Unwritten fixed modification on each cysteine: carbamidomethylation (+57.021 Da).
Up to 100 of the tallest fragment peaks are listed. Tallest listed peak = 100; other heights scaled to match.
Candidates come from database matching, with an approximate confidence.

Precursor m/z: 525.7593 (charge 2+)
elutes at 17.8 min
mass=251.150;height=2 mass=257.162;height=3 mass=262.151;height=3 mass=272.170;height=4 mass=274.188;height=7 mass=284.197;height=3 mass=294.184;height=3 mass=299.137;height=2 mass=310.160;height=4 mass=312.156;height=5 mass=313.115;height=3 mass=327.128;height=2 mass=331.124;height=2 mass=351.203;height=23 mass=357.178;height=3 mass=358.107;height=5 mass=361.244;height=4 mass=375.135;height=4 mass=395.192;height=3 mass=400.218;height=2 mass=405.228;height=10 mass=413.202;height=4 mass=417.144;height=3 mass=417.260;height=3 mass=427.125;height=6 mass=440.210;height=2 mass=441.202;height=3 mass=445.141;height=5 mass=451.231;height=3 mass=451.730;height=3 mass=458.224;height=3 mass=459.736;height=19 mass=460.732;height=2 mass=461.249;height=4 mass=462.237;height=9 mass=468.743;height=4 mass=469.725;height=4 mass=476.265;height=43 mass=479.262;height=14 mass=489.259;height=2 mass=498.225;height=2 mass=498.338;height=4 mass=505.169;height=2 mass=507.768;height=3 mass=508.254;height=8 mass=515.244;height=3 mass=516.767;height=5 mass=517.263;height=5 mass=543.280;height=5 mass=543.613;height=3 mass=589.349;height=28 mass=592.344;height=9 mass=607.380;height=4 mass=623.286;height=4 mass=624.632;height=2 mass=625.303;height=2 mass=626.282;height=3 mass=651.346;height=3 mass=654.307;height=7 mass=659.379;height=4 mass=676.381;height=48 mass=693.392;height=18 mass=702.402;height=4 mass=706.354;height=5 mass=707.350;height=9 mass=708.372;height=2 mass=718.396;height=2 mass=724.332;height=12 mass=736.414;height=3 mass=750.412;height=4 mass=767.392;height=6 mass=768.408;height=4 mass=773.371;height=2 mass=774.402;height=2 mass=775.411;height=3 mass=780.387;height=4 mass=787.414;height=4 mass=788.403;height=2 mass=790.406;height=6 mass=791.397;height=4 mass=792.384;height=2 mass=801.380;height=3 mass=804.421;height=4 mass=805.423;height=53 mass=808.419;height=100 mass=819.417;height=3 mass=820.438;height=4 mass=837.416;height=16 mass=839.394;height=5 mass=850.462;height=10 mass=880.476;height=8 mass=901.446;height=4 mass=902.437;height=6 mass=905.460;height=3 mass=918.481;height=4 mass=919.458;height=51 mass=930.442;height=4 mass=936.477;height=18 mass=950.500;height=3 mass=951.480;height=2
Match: MNESIAMVR
Probability: 0.99
Lower-ranked matches: none
Mods: none; Elemental formula: C42H75N13O14S2; Calculated monoisotopic mass: 1049.4998 Da; Explained intensity: 35%; Backbone bonds with an ion: 7 of 8; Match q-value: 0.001; Neutral mass: 1049.504 Da
Fragment assignments: 805.42 -> y7, 919.46 -> y8, 676.38 -> y6, 476.27 -> y4, 589.35 -> y5, 405.23 -> y3, 274.19 -> y2, 902.44 -> y8-NH3, 445.14 -> b4-NH3, 358.11 -> b3-NH3, 787.41 -> y7-H2O, 375.14 -> b3, 257.16 -> y2-NH3, 451.23 -> y8-H2O^2, 313.12 -> int(NES-H2O), 331.12 -> int(NES), 788.40 -> y7-NH3
Probably co-isolated: LQDTIQGFK (2+, m/z 525.29): 294.18 -> y2, 351.20 -> y3, 357.18 -> b3, 458.22 -> b4, 479.26 -> y4, 592.34 -> y5, 693.39 -> y6, 808.42 -> y7, 936.48 -> y8

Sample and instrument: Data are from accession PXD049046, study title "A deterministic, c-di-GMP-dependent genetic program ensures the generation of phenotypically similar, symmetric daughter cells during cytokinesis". The sample was prepared from Myxococcus xanthus. Enzyme used for proteolysis: trypsin. For these measurements the instrument was Orbitrap Exploris 480 and fragmentation was done by HCD.